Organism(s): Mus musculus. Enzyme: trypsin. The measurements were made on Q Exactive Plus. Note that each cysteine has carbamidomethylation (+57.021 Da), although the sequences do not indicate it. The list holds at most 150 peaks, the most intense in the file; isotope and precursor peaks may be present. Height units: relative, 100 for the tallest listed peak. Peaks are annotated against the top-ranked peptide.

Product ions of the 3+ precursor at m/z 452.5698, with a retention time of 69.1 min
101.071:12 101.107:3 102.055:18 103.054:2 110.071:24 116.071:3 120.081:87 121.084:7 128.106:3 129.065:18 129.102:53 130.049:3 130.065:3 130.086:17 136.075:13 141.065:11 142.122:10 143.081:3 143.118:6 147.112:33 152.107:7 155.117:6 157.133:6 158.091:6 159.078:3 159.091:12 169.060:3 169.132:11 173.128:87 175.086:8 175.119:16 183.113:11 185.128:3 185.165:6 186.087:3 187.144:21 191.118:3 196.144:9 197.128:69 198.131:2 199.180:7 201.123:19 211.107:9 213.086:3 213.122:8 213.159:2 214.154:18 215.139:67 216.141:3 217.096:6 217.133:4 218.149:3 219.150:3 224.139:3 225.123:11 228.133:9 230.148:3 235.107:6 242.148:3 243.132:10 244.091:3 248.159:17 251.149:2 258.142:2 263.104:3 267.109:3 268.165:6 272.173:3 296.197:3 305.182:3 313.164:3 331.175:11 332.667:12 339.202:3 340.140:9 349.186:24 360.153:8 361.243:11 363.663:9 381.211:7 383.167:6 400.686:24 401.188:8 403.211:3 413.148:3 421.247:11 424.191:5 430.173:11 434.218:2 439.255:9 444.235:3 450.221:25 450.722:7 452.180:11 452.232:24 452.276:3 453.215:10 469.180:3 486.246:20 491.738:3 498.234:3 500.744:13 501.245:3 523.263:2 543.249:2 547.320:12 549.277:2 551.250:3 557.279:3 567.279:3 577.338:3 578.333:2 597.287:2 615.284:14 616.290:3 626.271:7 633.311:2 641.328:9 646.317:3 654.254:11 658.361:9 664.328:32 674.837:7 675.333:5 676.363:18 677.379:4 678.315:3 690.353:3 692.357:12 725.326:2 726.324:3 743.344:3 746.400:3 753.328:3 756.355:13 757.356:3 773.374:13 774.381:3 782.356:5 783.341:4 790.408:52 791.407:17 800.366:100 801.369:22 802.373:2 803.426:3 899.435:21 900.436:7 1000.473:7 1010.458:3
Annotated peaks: 147.11 (y1), 349.19 (y2), 486.25 (y3), 615.28 (y4), 743.34 (y5), 800.37 (y6), 400.69 (y6++), 899.44 (y7), 450.22 (y7++), 1000.47 (y8), 500.74 (y8++), 243.13 (b2), 129.10 (y1-H2O), 130.09 (y1-NH3), 331.18 (y2-H2O), 726.32 (y5-NH3), 363.66 (y5-NH3++), 782.36 (y6-H2O), 783.34 (y6-NH3), 491.74 (y8-H2O++), 225.12 (b2-H2O), 439.26 (b4-H2O), 102.06 (a1), 215.14 (a2), 258.14 (int. TVG), 469.18 (int. EHW(+15.99)), 101.07 (Q immonium), 101.11 (K immonium), 110.07 (H immonium), 159.09 (W immonium), 216.14 (a2 iso1), 401.19 (y6++ iso1), 450.72 (y7++ iso1), 501.25 (y8++ iso1), 616.29 (y4 iso1), 801.37 (y6 iso1), 802.37 (y6 iso2), 900.44 (y7 iso1)
Peptide call: ELLTVGQEHW(+15.99)K
Assignment confidence: 90%
Modified residues: oxidation on W10
Elemental formula: C61H94N16O19
Monoisotopic mass: 1354.6881 Da
Precursor mass error: -0.4 ppm
Matched intensity: 37%
Protein: Sorting nexin-9 (Snx9, Q91VH2)
Protein's organism: Mus musculus
Neutral mass: 1354.688 Da
Stretches of unproven order: E1-L2